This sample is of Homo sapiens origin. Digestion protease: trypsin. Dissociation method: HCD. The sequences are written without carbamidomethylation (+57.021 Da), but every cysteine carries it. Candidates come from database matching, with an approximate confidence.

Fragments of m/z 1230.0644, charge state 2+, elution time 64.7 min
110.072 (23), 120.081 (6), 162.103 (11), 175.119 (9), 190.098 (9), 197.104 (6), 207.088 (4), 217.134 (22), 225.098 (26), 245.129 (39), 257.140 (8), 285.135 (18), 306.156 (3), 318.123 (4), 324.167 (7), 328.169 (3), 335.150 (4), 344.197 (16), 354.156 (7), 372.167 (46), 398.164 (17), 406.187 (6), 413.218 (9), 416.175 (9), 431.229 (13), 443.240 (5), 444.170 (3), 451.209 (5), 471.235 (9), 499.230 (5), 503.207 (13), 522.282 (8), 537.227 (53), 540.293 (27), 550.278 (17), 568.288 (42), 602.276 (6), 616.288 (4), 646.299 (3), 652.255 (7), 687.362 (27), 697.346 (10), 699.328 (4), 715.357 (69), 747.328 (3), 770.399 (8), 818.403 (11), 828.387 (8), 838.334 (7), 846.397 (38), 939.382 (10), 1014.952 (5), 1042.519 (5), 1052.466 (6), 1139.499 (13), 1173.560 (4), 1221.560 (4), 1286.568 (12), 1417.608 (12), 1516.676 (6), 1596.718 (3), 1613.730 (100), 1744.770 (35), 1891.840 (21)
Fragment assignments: 110.07 immonium H, 120.08 immonium F, 175.12 y1, 197.10 int. SH-CO, 207.09 int. SH-H2O, 217.13 a2, 225.10 int. SH, 245.13 b2, 257.14 int. HF-CO, 285.14 int. HF, 306.16 int. VSH-H2O, 318.12 y2-NH3, 324.17 int. VSH, 328.17 int. MPV, 335.15 y2, 344.20 b3, 354.16 int. SHF-H2O, 372.17 int. SHF, 406.19 y3, 413.22 b4-H2O, 416.18 int. HFM, 431.23 b4, 471.24 int. FVSH, 503.21 int. SHFM, 537.23 y4, 540.29 a5, 550.28 b5-H2O, 568.29 b5, 652.26 y5, 687.36 a6, 697.35 b6-H2O, 715.36 b6, 818.40 a7, 828.39 b7-H2O, 838.33 y6, 846.40 b7, 939.38 y7, 1014.95 y16++, 1042.52 b9, 1052.47 y8, 1139.50 y9, 1173.56 b10, 1221.56 precursor-NH3++, 1286.57 y10, 1417.61 y11, 1516.68 y12, 1613.73 y13, 1744.77 y14, 1891.84 y15
Possible identities:
1. PFVSHFMPVMFSLTWDMACR, 99%
Explained intensity: 90%
Source protein: Elongation factor Tu, mitochondrial (TUFM, P49411)
Position in protein: 372-391
Protein's organism: Homo sapiens
Observed mass: 2458.114 Da